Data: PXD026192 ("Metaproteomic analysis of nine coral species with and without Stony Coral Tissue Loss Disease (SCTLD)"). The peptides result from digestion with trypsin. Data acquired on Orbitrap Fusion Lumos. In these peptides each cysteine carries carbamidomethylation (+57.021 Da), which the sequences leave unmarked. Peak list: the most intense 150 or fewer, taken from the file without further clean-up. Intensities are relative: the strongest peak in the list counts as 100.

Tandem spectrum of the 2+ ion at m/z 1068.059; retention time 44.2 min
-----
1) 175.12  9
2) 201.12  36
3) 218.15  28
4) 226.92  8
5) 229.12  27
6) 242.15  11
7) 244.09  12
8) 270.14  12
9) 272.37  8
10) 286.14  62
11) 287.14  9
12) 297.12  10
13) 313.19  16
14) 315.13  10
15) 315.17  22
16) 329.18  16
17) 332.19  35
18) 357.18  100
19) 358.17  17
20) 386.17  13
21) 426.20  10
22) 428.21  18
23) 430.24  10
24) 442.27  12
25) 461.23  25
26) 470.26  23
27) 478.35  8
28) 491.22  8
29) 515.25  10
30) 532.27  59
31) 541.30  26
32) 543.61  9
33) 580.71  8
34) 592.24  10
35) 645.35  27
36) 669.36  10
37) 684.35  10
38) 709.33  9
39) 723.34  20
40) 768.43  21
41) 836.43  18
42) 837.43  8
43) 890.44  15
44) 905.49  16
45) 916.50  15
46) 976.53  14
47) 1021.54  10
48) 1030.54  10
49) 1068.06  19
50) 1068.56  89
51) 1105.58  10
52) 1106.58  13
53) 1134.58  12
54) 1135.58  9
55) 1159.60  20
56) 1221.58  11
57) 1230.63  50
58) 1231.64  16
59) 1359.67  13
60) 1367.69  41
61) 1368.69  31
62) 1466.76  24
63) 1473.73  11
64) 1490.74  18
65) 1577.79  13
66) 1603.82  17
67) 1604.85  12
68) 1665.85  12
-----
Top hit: DIGAIAQVHAENGTLIAENAK
Reliability: 0.99
Alternative assignments: nothing close
Mods: none
Chemical formula: C91H151N27O32
Theoretical neutral mass: 2134.1018 Da
Bond coverage: 16 of 20
Precursor neutral mass: 2134.103 Da
Order taken from the database: D1-I2, G13-L15, A20-K21
Annotation: a2 (201.12); y2 (218.15); b2 (229.12); IGA internal (242.15); EN internal (244.09); b3 (286.14); AEN-H2O internal (297.12); IAQ internal (313.19); AEN internal (315.13); y3-NH3 (315.17); a4 (329.18); y3 (332.19); b4 (357.18); AENA internal (386.17); IAEN internal (428.21); a5 (442.27); y4 (461.23); b5 (470.26); y5-NH3 (515.25); y5 (532.27); b6 (541.30); y6 (645.35); b7 (669.36); y13++ (684.35); b8 (768.43); b9 (905.49); y9 (916.50); b10 (976.53); y10 (1030.54); precursor++ (1068.06); b11 (1105.58); b11 M+1 (1106.58); y11 (1159.60); y12 (1230.63); y12 M+1 (1231.64); b14-H2O (1359.67); y13 (1367.69); y13 M+1 (1368.69); y14 (1466.76); b15-NH3 (1473.73); b15 (1490.74); y15-NH3 (1577.79); b16 (1603.82); y16 (1665.85)